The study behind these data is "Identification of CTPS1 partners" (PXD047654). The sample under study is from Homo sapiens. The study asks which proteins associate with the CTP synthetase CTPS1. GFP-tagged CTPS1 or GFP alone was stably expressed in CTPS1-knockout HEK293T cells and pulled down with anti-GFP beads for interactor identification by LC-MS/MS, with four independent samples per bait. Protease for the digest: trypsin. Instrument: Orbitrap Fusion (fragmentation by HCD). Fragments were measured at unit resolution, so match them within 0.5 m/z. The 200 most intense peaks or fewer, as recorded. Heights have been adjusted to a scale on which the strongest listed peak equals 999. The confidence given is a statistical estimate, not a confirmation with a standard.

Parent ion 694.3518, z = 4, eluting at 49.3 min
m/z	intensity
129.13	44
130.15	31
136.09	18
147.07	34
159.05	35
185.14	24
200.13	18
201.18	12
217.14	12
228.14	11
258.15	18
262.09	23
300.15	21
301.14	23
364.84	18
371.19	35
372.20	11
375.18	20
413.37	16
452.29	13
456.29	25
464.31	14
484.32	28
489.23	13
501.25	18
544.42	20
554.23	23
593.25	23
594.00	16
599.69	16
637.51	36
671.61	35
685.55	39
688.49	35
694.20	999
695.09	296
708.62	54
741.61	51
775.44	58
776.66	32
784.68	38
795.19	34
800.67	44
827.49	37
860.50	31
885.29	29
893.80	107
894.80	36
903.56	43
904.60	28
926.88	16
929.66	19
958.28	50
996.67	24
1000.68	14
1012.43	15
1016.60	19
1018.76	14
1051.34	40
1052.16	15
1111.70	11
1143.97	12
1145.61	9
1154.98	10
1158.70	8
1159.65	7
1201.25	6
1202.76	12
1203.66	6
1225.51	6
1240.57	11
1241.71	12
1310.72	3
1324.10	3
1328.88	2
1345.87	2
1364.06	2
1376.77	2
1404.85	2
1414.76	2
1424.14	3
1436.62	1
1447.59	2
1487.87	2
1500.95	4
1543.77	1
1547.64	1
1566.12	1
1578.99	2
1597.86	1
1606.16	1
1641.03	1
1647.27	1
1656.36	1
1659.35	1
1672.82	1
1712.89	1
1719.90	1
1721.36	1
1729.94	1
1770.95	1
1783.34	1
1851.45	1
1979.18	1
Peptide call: M[Oxidation]NINGQWEGEVNGRKGLFPFTHVK
ID confidence: fairly confident, 90%
Mods: oxidation on M1; Formula: C124H188N36O35S; Bonds covered: 10 of 23; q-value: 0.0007
Fragment ions:
| m/z | ion |
|---|---|
| 147.07 | y1 |
| 484.32 | y4 |
| 364.84 | y6++ |
| 1500.95 | y13 |
| 501.25 | y13+++ |
| 800.67 | y14++ |
| 958.28 | y17++ |
| 1051.34 | y18++ |
| 1143.97 | y20++ |
| 262.09 | b2 |
| 375.18 | b3 |
| 489.23 | b4 |
| 860.50 | b7 |
| 129.13 | y1-H2O |
| 228.14 | y2-H2O |
| 1158.70 | b10-NH3 |
| 893.80 | y16++ or b16++ |
| 159.05 | immonium W |
| 1159.65 | b10-NH3 isotope |